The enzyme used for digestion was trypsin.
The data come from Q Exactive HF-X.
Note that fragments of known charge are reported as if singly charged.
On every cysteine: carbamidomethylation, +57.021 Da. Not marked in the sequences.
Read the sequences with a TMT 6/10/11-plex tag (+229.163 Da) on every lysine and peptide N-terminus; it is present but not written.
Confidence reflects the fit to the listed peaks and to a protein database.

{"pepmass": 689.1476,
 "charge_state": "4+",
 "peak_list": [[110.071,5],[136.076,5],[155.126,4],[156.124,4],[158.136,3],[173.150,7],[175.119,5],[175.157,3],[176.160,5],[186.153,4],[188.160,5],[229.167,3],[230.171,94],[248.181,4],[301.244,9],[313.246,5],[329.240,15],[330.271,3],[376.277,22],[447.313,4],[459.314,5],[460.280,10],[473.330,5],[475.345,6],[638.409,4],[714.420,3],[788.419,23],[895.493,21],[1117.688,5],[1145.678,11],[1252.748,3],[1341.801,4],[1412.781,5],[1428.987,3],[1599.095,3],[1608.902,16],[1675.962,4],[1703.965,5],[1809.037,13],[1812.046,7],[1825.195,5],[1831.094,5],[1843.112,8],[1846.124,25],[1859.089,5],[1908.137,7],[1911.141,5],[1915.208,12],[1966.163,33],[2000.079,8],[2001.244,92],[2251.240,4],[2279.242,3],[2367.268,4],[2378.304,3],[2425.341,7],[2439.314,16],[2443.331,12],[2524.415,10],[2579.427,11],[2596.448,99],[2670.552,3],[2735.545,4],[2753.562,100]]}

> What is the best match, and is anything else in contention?
VMVNDKPVCKPCYVK
How sure: 99%

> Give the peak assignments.
376.277 is y1 | 475.345 is y2 | 638.409 is y3 | 895.493 is y5 | 1252.748 is y6 | 1412.781 is y7 | 1608.902 is y9 | 1966.163 is y10 | 2425.341 is y14 | 329.240 is b1 | 460.280 is b2 | 788.419 is b5 | 1145.678 is b6 | 1341.801 is b8 | 1859.089 is b10 | 2279.242 is b13 | 2378.304 is b14 | 301.244 is a1 | 1117.688 is a6 | 1831.094 is a10 | 2251.240 is a13 | 2753.562 is p | 714.420 is internal-KPVC | 136.076 is imm(Y) | 230.171 is whole tag

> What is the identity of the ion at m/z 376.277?
The peak at m/z 376.277 comes from y1, that is, the last residue (K), charge 1+.

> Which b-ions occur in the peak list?
b1, b2, b5, b6, b8, b10, b13 and b14.

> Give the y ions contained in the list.
y1, y2, y3, y5, y6, y7, y9, y10 and y14.

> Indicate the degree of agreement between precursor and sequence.
0.0 ppm, based on a calculated m/z of 689.1476.